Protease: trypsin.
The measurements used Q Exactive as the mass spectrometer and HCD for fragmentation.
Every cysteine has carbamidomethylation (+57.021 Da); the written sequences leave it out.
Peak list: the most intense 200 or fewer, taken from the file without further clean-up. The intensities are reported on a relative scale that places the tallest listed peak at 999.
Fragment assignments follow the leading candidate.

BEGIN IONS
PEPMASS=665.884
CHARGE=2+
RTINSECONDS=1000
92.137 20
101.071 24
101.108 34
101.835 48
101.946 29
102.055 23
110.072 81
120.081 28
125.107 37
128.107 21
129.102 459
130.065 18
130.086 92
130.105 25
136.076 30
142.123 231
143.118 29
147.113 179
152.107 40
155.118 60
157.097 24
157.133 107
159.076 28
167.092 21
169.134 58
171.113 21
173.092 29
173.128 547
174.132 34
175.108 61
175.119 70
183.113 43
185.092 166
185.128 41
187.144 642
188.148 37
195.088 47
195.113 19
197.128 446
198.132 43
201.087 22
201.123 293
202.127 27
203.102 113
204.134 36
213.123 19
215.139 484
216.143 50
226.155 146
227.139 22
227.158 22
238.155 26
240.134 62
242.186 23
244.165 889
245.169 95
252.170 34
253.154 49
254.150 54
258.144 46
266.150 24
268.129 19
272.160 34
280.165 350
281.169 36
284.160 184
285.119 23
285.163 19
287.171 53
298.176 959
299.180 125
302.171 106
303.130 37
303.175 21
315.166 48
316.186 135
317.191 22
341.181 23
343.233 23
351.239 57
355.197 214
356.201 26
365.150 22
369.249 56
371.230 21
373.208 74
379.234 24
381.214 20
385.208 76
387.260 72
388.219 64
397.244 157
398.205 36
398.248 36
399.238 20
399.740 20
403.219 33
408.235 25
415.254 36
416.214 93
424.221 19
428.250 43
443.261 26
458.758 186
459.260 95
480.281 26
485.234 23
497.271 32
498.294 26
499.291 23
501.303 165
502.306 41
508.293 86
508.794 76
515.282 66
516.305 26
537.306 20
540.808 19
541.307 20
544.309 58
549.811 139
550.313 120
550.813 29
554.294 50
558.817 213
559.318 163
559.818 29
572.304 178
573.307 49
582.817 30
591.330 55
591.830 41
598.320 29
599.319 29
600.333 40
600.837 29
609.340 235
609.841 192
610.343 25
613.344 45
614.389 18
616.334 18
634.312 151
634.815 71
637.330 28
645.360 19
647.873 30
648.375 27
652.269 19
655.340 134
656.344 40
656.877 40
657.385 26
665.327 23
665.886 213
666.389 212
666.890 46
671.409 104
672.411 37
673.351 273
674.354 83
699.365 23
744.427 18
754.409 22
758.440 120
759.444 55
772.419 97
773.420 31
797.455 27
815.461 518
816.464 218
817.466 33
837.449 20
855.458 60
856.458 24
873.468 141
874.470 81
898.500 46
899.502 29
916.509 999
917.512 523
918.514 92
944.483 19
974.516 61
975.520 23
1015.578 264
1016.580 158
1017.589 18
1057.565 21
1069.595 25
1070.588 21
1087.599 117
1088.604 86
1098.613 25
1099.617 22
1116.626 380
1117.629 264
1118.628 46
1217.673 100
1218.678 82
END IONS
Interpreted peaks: 147.113 y1+ +K; 244.165 y2+ +P; 373.208 y3+ +E; 501.303 y4+ +K; 614.389 y5+ +I; 671.409 y6+ +G; 758.440 y7+ +S; 815.461 y8+ +G; 408.235 y8++; 916.509 y9+ +T; 458.758 y9++; 1015.578 y10+ +V; 508.293 y10++; 1116.626 y11+ +T; 558.817 y11++; 1217.673 y12+ +T; 609.340 y12++; 215.139 b2+ +IT; 316.186 b3+ +T; 415.254 b4+ +V; 516.305 b5+ +T; 1087.599 b11+; 129.102 y1-H2O+; 130.086 y1-NH3+; 226.155 y2-H2O+; 227.139 y2-NH3+; 355.197 y3-H2O+; 797.455 y8-H2O+; 898.500 y9-H2O+; 1098.613 y11-H2O+; 549.811 y11-H2O++; 600.333 y12-H2O++; 197.128 b2-H2O+; 298.176 b3-H2O+; 397.244 b4-H2O+; 498.294 b5-H2O+; 699.365 b8-H2O+; 1069.595 b11-H2O+; 187.144 a2+; 387.260 a4+; 656.877 parent-H2O++; 665.886 parent++; 143.118 int(GI-CO); 159.076 int(TG); 171.113 int(GI); 173.128 int(TV-CO); 175.108 int(TT-CO); 183.113 int(TV-H2O); 185.092 int(TT-H2O); 201.123 int(TV); 203.102 int(TT); 240.134 int(KE-H2O); 242.186 int(IK); 258.144 int(KE); 284.160 int(TTV-H2O); 302.171 int(TTV); 303.130 int(TGSG); 315.166 int(GSGI); 371.230 int(IKE); 403.219 int(TTVT); 428.250 int(GIKE); 101.108 Imm-K; 102.055 Imm-E; 130.105 y1-H2O+ isotope; 174.132 int(TV-CO) isotope; 188.148 a2+ isotope; 198.132 b2-H2O+ isotope; 202.127 int(TV) isotope; 216.143 b2+ isotope; 227.158 y2-H2O+ isotope; 245.169 y2+ isotope; 285.163 int(TTV-H2O) isotope; 299.180 b3-H2O+ isotope; 303.175 int(TTV) isotope; 317.191 b3+ isotope; 356.201 y3-H2O+ isotope; 398.248 b4-H2O+ isotope; 459.260 y9++ isotope; 502.306 y4+ isotope; 508.794 y10++ isotope; 550.313 y11-H2O++ isotope; 550.813 y11-H2O++ 2nd isotope; 559.318 y11++ isotope; 559.818 y11++ 2nd isotope; 600.837 y12-H2O++ isotope; 609.841 y12++ isotope; 610.343 y12++ 2nd isotope; 657.385 parent-H2O++ isotope; 666.389 parent++ isotope; 666.890 parent++ 2nd isotope; 672.411 y6+ isotope; 759.444 y7+ isotope; 816.464 y8+ isotope; 817.466 y8+ 2nd isotope; 899.502 y9-H2O+ isotope; 917.512 y9+ isotope; 918.514 y9+ 2nd isotope; 1016.580 y10+ isotope; 1017.589 y10+ 2nd isotope; 1088.604 b11+ isotope; 1099.617 y11-H2O+ isotope; 1117.629 y11+ isotope; 1118.628 y11+ 2nd isotope; 1218.678 y12+ isotope
Candidate sequences:
1. ITTVTGSGIKEPK | 99%
Molecular formula: C58H103N15O20; Calculated monoisotopic mass: 1329.7504 Da; Species: Tepidanaerobacter acetatoxydans; Measured neutral mass: 1329.753 Da